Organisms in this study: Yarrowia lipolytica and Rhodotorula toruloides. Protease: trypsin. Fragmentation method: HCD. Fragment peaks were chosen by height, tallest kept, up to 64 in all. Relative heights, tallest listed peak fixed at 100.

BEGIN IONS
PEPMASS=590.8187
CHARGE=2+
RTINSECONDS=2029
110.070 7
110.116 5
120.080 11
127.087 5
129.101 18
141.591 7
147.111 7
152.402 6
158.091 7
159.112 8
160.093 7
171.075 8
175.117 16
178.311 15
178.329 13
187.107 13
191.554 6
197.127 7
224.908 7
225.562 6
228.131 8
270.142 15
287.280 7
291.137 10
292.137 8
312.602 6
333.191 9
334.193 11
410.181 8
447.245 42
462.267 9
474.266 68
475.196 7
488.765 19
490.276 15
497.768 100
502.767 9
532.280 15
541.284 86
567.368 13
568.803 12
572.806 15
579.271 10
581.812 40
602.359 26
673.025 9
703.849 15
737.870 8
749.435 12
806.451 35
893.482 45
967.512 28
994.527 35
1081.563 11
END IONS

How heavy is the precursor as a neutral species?
From (m/z − 1.00728) × 2 we get 1179.623 Da.

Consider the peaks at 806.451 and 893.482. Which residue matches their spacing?
The observed gap, 87.031, agrees with the residue mass of serine (S), 87.032.

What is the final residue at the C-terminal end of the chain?
R = arginine.

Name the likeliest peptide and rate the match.
  VSTSGFKPTTR | firm, 99%

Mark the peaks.
120.080 (imm(F)), 158.091 (y1-NH3), 159.112 (a2), 175.117 (y1), 187.107 (b2), 270.142 (b3-H2O), 333.191 (internal-GFK), 447.245 (y8++), 474.266 (y4), 488.765 (y9-H2O++), 497.768 (y9++), 532.280 (y10-H2O++), 541.284 (y10++), 579.271 (b6), 581.812 (precursor-H2O++), 602.359 (y5), 749.435 (y6), 806.451 (y7), 893.482 (y8), 994.527 (y9), 1081.563 (y10)

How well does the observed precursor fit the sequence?
The error is -1.6 ppm relative to the theoretical m/z of 590.8197.

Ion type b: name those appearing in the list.
b2 and b6.

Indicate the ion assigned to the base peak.
The ion y9++ accounts for m/z 497.768: the last 9 residues (TSGFKPTTR), charge 2+.

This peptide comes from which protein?
RNB domain-containing protein (FGENESH: predicted gene_3.87, A0A0K3CB78, Rhodotorula toruloides), residues 84 to 94.